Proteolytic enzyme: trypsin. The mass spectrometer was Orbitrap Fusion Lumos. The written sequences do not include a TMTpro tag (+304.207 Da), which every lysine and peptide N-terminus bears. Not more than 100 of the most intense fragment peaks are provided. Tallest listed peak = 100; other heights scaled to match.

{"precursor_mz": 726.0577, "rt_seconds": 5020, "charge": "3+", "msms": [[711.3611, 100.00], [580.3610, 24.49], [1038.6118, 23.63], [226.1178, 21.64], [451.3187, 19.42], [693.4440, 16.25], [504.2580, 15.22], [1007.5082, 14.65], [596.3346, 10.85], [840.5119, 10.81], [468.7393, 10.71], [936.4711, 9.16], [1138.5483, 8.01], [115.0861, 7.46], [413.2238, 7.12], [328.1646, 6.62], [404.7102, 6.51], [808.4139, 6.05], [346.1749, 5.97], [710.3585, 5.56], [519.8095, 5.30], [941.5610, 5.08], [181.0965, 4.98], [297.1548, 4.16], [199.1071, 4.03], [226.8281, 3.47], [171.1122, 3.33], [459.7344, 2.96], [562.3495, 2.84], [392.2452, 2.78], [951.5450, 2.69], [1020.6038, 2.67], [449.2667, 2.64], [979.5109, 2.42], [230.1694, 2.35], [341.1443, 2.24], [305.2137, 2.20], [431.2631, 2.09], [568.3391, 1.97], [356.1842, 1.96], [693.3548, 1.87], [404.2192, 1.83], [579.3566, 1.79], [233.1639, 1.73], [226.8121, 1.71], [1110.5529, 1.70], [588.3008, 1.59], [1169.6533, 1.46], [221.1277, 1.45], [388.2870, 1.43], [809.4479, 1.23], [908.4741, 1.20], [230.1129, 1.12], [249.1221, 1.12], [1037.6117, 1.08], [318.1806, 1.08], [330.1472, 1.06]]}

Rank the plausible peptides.
SGFDPQAMPTFLEK
Chance of being right: 99%

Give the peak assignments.
451.3187: y1+; 580.3610: y2+; 693.4440: y3+; 840.5119: y4+; 941.5610: y5+; 1038.6118: y6+; 519.8095: y6++; 1169.6533: y7+; 392.2452: b1+; 449.2667: b2+; 596.3346: b3+; 711.3611: b4+; 808.4139: b5+; 936.4711: b6+; 1007.5082: b7+; 1138.5483: b8+; 562.3495: y2-H2O+; 1020.6038: y6-H2O+; 693.3548: b4-H2O+; 568.3391: a3+; 908.4741: a6+; 979.5109: a7+; 1110.5529: a8+; 171.1122: int PT-CO; 181.0965: int PT-H2O; 199.1071: int PT; 221.1277: int TF-CO; 226.1178: int PQ; 249.1221: int TF; 297.1548: int PQA; 328.1646: int PTF-H2O; 330.1472: int MPT; 341.1443: int DPQ; 346.1749: int PTF; 588.3008: int PTFLE; 305.2137: cleaved tag

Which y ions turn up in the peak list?
y1, y2, y3, y4, y5, y6 and y7.

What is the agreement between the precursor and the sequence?
The calculated value is m/z 726.0583, and the resulting error is -0.9 ppm.

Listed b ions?
b1, b2, b3, b4, b5, b6, b7 and b8.

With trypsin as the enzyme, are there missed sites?
No.